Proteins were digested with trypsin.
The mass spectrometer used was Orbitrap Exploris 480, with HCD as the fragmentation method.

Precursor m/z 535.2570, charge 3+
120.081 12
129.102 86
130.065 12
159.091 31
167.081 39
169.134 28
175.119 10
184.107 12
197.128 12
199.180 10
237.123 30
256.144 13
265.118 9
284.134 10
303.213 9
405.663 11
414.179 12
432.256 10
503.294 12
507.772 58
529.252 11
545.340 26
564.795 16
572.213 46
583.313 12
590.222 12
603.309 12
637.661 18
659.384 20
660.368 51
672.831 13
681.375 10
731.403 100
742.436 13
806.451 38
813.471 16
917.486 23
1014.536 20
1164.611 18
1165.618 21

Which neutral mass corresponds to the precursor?
That works out to 1602.749 Da: (m/z − 1.00728) × 3.

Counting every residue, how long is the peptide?
Length: 13 residues.

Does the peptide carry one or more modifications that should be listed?
No, there is none to report.

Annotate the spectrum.
y2 +RK at 303.21; y3 +E at 432.26; y4 +I at 545.34; y5 +D at 660.37; y6 +A at 731.40; y7 +W at 917.49; y8 +P at 1014.54; y8^2 at 507.77; y9^2 +N at 564.80; y11^2 +TD at 672.83; b5 at 590.22; y1-H2O at 129.10; b5-H2O at 572.21; prec-H2O^3 at 529.25; imm W at 159.09

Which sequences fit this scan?
QMTDNPWADIERK, very strong

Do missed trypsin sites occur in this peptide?
1 missed: after R12.